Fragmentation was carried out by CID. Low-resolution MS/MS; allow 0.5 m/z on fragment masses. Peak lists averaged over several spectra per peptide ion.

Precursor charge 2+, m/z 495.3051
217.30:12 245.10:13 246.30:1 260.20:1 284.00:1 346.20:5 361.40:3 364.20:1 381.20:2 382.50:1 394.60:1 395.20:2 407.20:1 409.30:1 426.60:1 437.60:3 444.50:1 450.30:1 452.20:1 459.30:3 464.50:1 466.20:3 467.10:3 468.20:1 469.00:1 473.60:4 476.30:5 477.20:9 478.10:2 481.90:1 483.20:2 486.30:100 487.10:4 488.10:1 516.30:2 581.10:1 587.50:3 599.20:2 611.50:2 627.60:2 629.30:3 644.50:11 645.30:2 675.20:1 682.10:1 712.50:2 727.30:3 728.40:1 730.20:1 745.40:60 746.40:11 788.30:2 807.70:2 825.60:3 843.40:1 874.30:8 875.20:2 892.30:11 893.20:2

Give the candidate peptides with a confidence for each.
1. PFTGLITLK: near certain, 99%

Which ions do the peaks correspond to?
m/z 217.30: a2
m/z 245.10: b2
m/z 346.20: b3
m/z 361.40: y3
m/z 486.30: p-H2O^2
m/z 587.50: y5
m/z 629.30: b6
m/z 644.50: y6
m/z 712.50: b7-H2O
m/z 745.40: y7
m/z 746.40: y7 iso1
m/z 825.60: b8-H2O
m/z 892.30: y8
m/z 893.20: y8 iso1

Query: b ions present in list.
b2, b3 and b6.

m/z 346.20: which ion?
The signal at m/z 346.20 is annotated b3: the first 3 residues (PFT), charge 1+.